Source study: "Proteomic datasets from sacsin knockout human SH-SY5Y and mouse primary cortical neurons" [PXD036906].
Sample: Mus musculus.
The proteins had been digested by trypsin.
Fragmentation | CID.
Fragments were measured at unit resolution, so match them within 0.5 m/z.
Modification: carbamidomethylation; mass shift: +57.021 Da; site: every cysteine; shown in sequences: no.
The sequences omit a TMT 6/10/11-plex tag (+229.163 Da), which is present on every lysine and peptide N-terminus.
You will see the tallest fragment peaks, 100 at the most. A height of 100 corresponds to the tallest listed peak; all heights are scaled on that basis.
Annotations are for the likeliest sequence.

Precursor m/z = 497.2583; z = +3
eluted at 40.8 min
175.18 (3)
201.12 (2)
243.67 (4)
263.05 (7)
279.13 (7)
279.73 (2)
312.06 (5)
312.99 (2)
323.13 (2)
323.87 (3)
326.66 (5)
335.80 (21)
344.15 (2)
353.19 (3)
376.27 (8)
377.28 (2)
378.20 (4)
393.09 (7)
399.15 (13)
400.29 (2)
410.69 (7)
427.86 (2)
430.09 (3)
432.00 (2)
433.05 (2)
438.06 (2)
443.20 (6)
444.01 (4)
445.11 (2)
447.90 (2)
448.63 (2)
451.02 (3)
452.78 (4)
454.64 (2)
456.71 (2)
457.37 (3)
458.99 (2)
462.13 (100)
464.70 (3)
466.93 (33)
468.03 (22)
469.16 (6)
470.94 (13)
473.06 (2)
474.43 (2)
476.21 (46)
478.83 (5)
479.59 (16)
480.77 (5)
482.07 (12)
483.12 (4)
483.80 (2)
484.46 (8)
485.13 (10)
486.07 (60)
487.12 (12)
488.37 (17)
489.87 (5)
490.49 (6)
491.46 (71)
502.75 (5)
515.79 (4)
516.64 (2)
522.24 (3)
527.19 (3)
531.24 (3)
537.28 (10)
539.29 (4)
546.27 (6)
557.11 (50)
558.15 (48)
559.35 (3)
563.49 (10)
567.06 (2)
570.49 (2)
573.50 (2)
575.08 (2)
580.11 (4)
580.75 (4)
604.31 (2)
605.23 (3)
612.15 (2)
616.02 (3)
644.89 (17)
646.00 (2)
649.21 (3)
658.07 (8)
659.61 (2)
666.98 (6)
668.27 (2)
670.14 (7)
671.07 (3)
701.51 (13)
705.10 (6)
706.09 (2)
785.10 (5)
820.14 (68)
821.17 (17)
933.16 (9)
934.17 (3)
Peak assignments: 312.06 [y2], 399.15 [y3], 486.07 [y4], 557.11 [y5], 670.14 [y6], 335.80 [y6²⁺], 344.15 [b1], 443.20 [b2], 820.14 [b5], 933.16 [b6], 537.28 [b8-H2O²⁺], 466.93 [y8²⁺ or b6²⁺], 491.46 [precursor-H2O³⁺], 400.29 [y3 M+1], 487.12 [y4 M+1], 671.07 [y6 M+1], 821.17 [b5 M+1], 934.17 [b6 M+1]
Match: NVDFDLASSHR
Certainty: 0.99
Formula: C61[13C]4H101N18[15N]O21
Precursor mass error: +0.5 ppm
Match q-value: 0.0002